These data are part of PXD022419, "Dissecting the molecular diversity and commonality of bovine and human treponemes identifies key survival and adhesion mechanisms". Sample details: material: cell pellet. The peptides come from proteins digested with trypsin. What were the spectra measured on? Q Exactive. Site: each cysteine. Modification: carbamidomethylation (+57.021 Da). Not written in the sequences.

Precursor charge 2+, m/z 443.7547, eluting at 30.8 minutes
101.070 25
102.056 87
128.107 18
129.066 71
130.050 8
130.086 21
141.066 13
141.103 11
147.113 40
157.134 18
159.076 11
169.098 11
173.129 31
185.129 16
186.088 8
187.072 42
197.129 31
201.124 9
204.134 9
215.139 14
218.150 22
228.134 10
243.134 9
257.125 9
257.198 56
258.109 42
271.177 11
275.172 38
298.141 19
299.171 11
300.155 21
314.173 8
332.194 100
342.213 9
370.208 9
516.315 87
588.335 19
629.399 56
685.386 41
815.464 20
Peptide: AGELALGGAK (very high, 99%)
Molecular formula: C38H67N11O13 | Monoisotopic mass: 885.4920 Da | Intensity explained: 72% | Bonds covered: 8 of 9 | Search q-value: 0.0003 | Protein: Protein-export membrane protein SecF (secF, A0AA87NSH6) | Observed mass: 885.495 Da | Order taken from the database: A5-L6
Labelled peaks:
  147.113 y1
  218.150 y2
  275.172 y3
  332.194 y4
  516.315 y6
  629.399 y7
  815.464 y9
  129.066 b2
  258.109 b3
  130.086 y1-NH3
  201.124 y2-NH3
  101.070 a2
  157.134 int(LA-CO)
  159.076 int(GE-CO)
  185.129 int(LA)
  186.088 int(GGA)
  187.072 int(GE)
  215.139 int(EL-CO)
  228.134 int(LGG)
  243.134 int(EL)
  299.171 int(ALGG)
  300.155 int(GEL)
  314.173 int(ELA)
  102.056 imm(E)